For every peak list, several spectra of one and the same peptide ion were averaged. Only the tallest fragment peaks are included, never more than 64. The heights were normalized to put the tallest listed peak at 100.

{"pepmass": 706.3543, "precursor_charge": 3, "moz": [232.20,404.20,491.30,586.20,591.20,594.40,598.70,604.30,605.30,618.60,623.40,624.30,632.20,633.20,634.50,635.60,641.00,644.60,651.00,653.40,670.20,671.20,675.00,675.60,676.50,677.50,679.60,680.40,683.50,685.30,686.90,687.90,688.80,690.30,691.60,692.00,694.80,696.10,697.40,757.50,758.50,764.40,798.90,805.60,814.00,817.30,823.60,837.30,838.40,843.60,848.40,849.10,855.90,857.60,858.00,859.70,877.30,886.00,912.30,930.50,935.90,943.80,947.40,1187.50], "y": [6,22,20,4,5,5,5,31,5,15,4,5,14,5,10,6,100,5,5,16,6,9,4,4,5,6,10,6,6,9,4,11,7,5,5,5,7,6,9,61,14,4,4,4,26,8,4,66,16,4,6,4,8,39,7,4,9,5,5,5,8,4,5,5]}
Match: FVPEC(+57.02)GFPPGVINVLSGDGR, probability 0.99
Elemental formula: C95H145N25O28S
Calculated mass: 2116.0412 Da
Intensity explained: 63%
Bonds covered: 10 of 19
From protein: Putative aldehyde dehydrogenase-like protein C9E9.09c (SPAC9E9.09c, O14293)
Position in protein: 209-228
Species: Schizosaccharomyces pombe
Fragment assignments:
232.20 y2
404.20 y4
491.30 y5
594.40 b11^2
604.30 y6
605.30 y6 13C
632.20 y13-H2O^2 or y13-NH3^2
641.00 y13^2
651.00 b12^2
685.30 y7-H2O
690.30 b6
757.50 b14^2
814.00 b15^2 or y16-H2O^2
817.30 y8
837.30 b7
838.40 b7 13C
857.60 b16^2
886.00 b17^2
930.50 y9
935.90 y18^2
1187.50 b11

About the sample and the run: Taxonomy: Schizosaccharomyces pombe. Fragmentation mode: CID. Fragments were measured at unit resolution, so match them within 0.5 m/z.